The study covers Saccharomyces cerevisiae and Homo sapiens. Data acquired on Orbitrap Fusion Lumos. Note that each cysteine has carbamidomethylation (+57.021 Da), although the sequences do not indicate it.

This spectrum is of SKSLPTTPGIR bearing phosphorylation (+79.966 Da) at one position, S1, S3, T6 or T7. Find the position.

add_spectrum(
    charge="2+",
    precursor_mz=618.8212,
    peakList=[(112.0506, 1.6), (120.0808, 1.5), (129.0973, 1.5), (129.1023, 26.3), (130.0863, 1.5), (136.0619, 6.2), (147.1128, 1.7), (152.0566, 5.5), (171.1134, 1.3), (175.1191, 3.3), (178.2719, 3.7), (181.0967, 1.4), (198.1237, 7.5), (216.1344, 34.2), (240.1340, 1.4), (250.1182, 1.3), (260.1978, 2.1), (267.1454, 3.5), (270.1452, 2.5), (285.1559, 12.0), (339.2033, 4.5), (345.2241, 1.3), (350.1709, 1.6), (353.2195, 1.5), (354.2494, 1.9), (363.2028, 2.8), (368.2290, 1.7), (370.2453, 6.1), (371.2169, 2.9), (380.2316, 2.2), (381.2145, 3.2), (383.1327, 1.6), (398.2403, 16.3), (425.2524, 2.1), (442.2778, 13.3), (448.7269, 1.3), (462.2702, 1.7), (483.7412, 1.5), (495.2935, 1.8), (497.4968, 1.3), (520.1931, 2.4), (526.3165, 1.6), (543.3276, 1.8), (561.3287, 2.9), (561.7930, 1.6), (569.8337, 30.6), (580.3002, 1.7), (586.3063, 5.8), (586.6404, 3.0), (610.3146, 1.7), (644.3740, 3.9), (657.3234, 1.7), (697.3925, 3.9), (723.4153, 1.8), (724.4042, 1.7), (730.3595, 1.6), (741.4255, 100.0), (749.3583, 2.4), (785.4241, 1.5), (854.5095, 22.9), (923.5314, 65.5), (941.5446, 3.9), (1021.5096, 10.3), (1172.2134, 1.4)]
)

site: S3 | peptide: SKS[Phospho]LPTTPGIR. Placement on S3 fits b2 at 216.1344 and y9 at 1021.5096; placement on S1 does not. y6 at 644.3740, y7 at 741.4255 and y8 at 854.5095 can be matched with the modification on S3, but not with it on T6. Ion(s) y6 at 644.3740, y7 at 741.4255 and y8 at 854.5095: match for S3, no match for T7.

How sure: firm
Assignments: 171.1134 = int. GI, 175.1191 = y1, 198.1237 = b2-18, 216.1344 = b2, 285.1559 = b3-98, 345.2241 = y3, 371.2169 = y7(2+), 383.1327 = b3, 398.2403 = b4-98, 425.2524 = y4-17, 442.2778 = y4, 462.2702 = y9-98(2+), 495.2935 = b5-98, 543.3276 = y5, 569.8337 = p-98(2+), 610.3146 = p-17(2+), 644.3740 = y6, 697.3925 = b7-98, 723.4153 = y7-18, 724.4042 = y7-17, 741.4255 = y7, 854.5095 = y8, 923.5314 = y9-98, 1021.5096 = y9